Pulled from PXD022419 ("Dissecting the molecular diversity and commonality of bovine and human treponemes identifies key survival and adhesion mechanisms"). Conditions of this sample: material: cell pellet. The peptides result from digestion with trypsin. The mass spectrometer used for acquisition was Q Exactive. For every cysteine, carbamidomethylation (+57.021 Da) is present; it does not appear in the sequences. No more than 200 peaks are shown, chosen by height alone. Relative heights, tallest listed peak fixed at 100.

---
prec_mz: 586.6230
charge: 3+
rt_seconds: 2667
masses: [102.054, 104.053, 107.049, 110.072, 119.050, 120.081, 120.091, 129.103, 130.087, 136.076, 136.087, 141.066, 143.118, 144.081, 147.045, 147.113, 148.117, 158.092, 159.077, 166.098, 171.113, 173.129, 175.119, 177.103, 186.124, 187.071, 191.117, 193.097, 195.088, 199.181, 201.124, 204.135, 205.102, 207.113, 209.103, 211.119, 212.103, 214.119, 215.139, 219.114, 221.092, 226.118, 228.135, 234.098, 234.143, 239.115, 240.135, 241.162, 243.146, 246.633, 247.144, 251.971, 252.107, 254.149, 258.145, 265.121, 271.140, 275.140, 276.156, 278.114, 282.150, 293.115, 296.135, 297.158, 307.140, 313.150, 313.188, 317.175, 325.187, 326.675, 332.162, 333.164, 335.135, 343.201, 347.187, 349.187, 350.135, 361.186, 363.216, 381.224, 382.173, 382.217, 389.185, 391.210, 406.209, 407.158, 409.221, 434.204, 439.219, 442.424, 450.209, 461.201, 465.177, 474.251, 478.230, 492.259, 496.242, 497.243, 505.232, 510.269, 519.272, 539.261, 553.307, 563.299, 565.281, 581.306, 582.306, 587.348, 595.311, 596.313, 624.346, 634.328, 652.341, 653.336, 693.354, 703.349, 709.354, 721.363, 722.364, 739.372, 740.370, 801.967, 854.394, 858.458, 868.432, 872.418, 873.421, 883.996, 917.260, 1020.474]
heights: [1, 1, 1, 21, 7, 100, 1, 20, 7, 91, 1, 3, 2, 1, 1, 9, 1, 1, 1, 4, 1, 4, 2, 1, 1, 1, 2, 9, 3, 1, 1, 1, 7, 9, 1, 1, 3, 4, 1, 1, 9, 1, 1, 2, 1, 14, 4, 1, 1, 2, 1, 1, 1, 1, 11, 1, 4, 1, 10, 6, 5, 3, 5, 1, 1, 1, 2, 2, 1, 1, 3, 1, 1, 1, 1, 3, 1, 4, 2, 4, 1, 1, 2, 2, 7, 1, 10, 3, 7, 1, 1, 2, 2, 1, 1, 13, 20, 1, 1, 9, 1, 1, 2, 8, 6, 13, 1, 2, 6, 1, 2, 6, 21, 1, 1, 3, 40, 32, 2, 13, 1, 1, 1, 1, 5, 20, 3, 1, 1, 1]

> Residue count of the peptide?
17 residues long.

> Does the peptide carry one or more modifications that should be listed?
No reportable modification.

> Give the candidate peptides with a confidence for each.
HTGITAASFYGGVGYEK
Posterior probability: 0.99
Runners-up: nothing close

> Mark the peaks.
Imm-F	120.08
Imm-Y	136.08
y7	709.35
b8-H2O	721.36
Imm-H	110.07
b7	652.34
y8	872.42
y4	496.24
y1-H2O	129.10
b2	239.12
b5-H2O	492.26
b8	739.37
b6	581.31
y2-H2O	258.15
b4	409.22
y2	276.16
int(YG-CO)	193.10
y1	147.11
int(YG)	221.09
b5	510.27
b6-H2O	563.30
y1-NH3	130.09
y3	439.22
y5	595.31
int(YGG)	278.11
b7-H2O	634.33
b9-H2O	868.43
b3	296.14
b6-H2O^2+	282.15
int(GGV)	214.12
int(GGVG)	271.14
a4	381.22
b8-H2O^2+	361.19
y8 13C	873.42
int(TG-H2O)	141.07
int(YE)	293.12
int(GI-CO)	143.12
a6	553.31
a7	624.35
b5-H2O^2+	246.63
b4-H2O	391.21
b8-H2O 13C	722.36
y4-H2O	478.23
int(TG)	159.08
int(YE-CO)	265.12
int(GI)	171.11
int(GYE)	350.14
Imm-E	102.05
a2	211.12
b7^2+	326.68
int(IT)	215.14
int(GITA)	343.20
b6 13C	582.31
y4 13C	497.24
b8 13C	740.37
y5 13C	596.31
y1 13C	148.12

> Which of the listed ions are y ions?
y1, y2, y3, y4, y5, y7 and y8.

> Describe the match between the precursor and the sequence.
By calculation the m/z is 586.6213, which means an error of +2.9 ppm.

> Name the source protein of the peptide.
ATP-dependent RNA helicase RhlB (Modular protein) (FUT82_12175, A0A0B7GRH9, Treponema phagedenis), residues 97 to 113.

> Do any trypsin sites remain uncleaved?
No site was missed.